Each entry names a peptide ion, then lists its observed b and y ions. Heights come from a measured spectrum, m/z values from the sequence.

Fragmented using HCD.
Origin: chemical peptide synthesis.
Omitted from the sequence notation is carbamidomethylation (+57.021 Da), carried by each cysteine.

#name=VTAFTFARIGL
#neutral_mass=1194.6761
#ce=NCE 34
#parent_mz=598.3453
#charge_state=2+
m/z  intensity  ion
1096.615  19  y10
1064.589  1  b10
1007.567  1  b9
995.567  83  y9
924.530  64  y8
894.483  4  b8
777.462  100  y7
676.414  59  y6
667.345  1  b6
529.346  32  y5
520.277  2  b5
462.769  1  y8++
458.309  10  y4
447.745  1  b8++
419.229  2  b4
389.235  1  y7++
338.711  2  y6++
302.207  2  y3
272.160  9  b3
201.123  37  b2
189.123  5  y2
132.102  3  y1
//

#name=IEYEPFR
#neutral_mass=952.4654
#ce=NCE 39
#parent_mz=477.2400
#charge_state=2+
m/z  intensity  ion
840.389  39  y6
711.346  85  y5
548.283  15  y4
419.240  100  y3
406.197  1  b3
322.187  4  y2
243.134  30  b2
175.119  37  y1
//

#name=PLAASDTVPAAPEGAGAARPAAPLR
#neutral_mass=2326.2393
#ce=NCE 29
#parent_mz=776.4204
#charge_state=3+
m/z  intensity  ion
1115.601  1  y24++
1059.059  13  y23++
1023.540  10  y22++
988.021  15  y21++
944.505  10  y20++
886.992  13  y19++
836.468  11  y18++
786.934  100  y17++
755.393  5  b8
738.408  5  y16++
702.889  3  y15++
667.370  5  y14++
656.325  4  b7
624.383  2  y6
555.277  6  b6
554.323  2  y12++
440.250  3  b5
353.218  8  b4
282.181  13  b3
211.144  12  b2
175.119  4  y1
//

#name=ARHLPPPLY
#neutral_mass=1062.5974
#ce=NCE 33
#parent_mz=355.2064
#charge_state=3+
m/z  intensity  ion
672.394  3  b6
575.341  11  b5
478.288  100  b4
385.227  4  b7++
365.204  19  b3
336.701  47  b6++
295.165  1  y2
288.174  96  b5++
239.648  21  b4++
228.146  3  b2
183.106  1  b3++
182.081  40  y1
//

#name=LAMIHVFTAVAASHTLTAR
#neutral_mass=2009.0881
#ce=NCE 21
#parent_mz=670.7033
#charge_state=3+
m/z  intensity  ion
927.501  9  y9
913.496  21  b8
913.491  21  y17++
847.970  15  y16++
791.428  100  y15++
785.426  9  y7
725.387  14  b14++
722.899  41  y14++
698.394  10  y6
673.365  49  y13++
665.380  69  b6
577.823  8  b11++
566.312  21  b5
561.336  12  y5
549.307  8  y11++
464.254  7  y9++
460.288  10  y4
429.253  10  b4
349.701  7  y6++
316.169  23  b3
185.128  8  b2
//

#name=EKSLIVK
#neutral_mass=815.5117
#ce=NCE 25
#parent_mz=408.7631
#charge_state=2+
m/z  intensity  ion
687.476  5  y6
670.413  5  b6
571.345  5  b5
559.381  100  y5
472.349  12  y4
458.261  2  b4
359.265  23  y3
345.177  2  b3
344.242  18  y6++
286.176  1  b5++
258.145  4  b2
246.181  42  y2
147.113  55  y1
//

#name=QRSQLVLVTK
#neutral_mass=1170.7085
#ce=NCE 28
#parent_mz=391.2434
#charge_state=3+
m/z  intensity  ion
825.494  3  b7
712.410  15  b6
672.465  10  y6
613.342  84  b5
559.381  46  y5
522.332  5  y9++
500.258  94  b4
460.313  100  y4
372.199  11  b3
347.229  45  y3
307.174  8  b5++
285.167  7  b2
250.632  19  b4++
248.160  88  y2
230.660  6  y4++
147.113  47  y1
//

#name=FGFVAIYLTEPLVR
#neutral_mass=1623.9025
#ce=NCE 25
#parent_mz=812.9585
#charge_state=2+
m/z  intensity  ion
1477.841  1  y13
1450.798  1  b13
1273.751  8  y11
1174.683  49  y10
1141.593  2  b10
1103.646  43  y9
1012.550  4  b9
990.562  100  y8
911.503  9  b8
827.499  41  y7
798.419  14  b7
714.414  44  y6
710.914  1  y12++
637.379  1  y11++
635.355  23  b6
613.367  21  y5
587.845  1  y10++
522.271  32  b5
495.785  1  y8++
484.324  26  y4
451.234  12  b4
352.166  26  b3
274.187  1  y2
205.097  3  b2
175.119  5  y1
//

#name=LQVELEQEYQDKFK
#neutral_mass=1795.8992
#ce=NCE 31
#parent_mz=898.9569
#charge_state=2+
m/z  intensity  ion
1555.764  19  y12
1456.695  19  y11
1327.653  25  y10
1214.569  33  y9
1085.526  20  y8
969.489  4  b8
957.468  17  y7
842.415  7  y13++
840.446  1  b7
828.425  24  y6
778.386  19  y12++
728.851  4  y11++
712.388  4  b6
665.362  12  y5
664.330  9  y10++
583.345  6  b5
537.303  13  y4
470.261  19  b4
422.276  15  y3
341.218  21  b3
294.181  15  y2
242.150  100  b2
147.113  7  y1
//

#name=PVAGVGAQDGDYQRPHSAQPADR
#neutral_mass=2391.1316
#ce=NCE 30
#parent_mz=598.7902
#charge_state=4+
m/z  intensity  ion
984.949  51  y18++
978.475  5  y9
967.448  6  b11
956.438  14  y17++
920.920  31  y16++
856.890  100  y15++
799.377  91  y14++
795.400  6  b9
770.866  31  y13++
765.700  12  y22+++
744.363  13  y7
732.677  86  y21+++
713.353  62  y12++
708.998  31  y20+++
689.991  23  y19+++
680.373  4  b8
656.968  61  y18+++
645.642  13  b19+++
637.961  13  y17+++
631.821  22  y11++
614.282  20  y16+++
602.955  8  b18+++
586.294  13  y5
579.276  5  b17+++
571.596  15  y15+++
567.792  10  y10++
552.314  22  b7
550.266  6  b16+++
533.254  26  y14+++
514.247  8  y13+++
489.741  7  y9++
481.277  31  b6
475.904  11  y12+++
458.236  61  y4
441.215  6  y8++
424.255  25  b5
361.183  4  y3
325.187  28  b4
268.166  38  b3
229.622  8  y4++
197.128  90  b2
175.119  36  y1
//